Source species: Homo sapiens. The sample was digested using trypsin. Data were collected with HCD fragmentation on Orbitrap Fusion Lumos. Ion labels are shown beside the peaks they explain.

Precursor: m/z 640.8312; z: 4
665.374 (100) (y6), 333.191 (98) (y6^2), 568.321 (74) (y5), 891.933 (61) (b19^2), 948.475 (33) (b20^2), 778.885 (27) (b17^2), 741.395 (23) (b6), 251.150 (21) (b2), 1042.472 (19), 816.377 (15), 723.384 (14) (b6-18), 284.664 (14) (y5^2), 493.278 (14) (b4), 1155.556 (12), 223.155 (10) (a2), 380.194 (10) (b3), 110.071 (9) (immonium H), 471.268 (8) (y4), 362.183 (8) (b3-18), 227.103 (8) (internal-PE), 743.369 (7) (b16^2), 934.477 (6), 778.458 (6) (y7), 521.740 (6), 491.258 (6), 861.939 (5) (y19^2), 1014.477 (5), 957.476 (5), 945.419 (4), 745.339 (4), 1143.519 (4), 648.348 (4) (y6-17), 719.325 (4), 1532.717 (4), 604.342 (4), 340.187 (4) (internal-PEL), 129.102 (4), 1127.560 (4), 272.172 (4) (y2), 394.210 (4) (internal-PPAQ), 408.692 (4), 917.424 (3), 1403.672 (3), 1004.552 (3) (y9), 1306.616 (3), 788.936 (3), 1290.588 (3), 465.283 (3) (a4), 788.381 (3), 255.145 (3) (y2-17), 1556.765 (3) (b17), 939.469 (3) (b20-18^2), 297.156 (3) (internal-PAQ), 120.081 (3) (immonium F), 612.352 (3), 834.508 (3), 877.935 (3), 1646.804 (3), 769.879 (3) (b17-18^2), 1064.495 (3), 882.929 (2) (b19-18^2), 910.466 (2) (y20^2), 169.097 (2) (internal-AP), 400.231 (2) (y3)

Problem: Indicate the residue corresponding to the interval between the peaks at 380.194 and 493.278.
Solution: Peak-to-peak difference 113.084; matches leucine or isoleucine (L/I), residue mass 113.084.

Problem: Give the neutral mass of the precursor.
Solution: Neutral mass = 4 × (m/z − 1.00728) = 2559.296 Da.

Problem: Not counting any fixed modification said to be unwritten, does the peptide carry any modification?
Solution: No, none.

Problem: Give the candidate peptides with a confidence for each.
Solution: HLEIFTPPGGGGHGGAAPELPPAQPR - 99%

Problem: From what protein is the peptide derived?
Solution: Forkhead box protein K2 (FOXK2, Q01167), residues 79 to 104.

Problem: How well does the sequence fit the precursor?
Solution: Taking 640.8318 as the calculated m/z, the error equals -1.0 ppm.

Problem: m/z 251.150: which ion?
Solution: The signal at m/z 251.150 corresponds to b2, namely the first 2 residues (HL), charge 1+.